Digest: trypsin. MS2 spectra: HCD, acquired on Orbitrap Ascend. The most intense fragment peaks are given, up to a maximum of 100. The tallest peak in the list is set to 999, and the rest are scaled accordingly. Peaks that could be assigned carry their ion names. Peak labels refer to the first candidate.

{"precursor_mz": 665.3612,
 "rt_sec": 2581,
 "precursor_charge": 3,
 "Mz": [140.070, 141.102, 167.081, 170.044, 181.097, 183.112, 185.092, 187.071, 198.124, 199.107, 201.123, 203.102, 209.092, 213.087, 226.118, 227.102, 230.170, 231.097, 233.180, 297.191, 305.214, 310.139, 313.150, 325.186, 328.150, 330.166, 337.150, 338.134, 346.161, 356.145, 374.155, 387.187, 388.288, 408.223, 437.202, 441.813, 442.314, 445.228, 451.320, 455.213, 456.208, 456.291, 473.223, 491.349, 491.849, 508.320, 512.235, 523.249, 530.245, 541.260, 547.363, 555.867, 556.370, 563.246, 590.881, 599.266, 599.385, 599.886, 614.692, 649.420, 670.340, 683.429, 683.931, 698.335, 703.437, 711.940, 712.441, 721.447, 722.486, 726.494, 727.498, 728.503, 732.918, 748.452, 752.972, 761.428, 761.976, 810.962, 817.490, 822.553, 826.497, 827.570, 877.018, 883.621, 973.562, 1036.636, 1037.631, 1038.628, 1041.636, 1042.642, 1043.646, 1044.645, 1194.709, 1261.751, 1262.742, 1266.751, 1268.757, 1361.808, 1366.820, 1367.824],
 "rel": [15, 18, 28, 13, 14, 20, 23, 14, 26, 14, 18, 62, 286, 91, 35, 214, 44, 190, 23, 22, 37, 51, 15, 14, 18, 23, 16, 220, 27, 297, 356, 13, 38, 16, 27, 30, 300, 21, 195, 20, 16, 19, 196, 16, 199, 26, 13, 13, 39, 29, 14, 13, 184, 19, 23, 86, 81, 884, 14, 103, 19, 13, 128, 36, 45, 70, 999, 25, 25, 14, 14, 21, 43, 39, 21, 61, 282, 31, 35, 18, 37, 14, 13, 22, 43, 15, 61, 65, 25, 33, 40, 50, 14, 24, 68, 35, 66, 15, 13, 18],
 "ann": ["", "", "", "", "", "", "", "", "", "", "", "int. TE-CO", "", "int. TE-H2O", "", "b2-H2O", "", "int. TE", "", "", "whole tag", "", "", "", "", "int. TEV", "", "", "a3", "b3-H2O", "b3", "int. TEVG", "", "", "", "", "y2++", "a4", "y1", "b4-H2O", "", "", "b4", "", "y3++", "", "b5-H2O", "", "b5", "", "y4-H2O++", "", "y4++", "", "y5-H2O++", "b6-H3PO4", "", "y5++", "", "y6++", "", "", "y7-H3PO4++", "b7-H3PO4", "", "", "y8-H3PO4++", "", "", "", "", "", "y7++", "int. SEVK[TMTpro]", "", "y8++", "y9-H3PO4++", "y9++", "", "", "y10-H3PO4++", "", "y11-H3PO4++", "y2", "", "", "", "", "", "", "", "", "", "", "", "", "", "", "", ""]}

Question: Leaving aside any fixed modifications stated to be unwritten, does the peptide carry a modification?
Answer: Yes, this peptide carries acetylation on the N-terminus, phosphorylation on S6, a TMTpro tag on K11 and a TMTpro tag on K12.

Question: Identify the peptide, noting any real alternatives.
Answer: [Acetyl]-TTEVGS[Phospho]VSEVK[TMTpro]K[TMTpro]
Confidence: high

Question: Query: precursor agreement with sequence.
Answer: A theoretical m/z of 665.3616 puts the error at -0.6 ppm.

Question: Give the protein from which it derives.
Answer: Band 4.1-like protein 2 (EPB41L2, O43491), residues 2 to 13.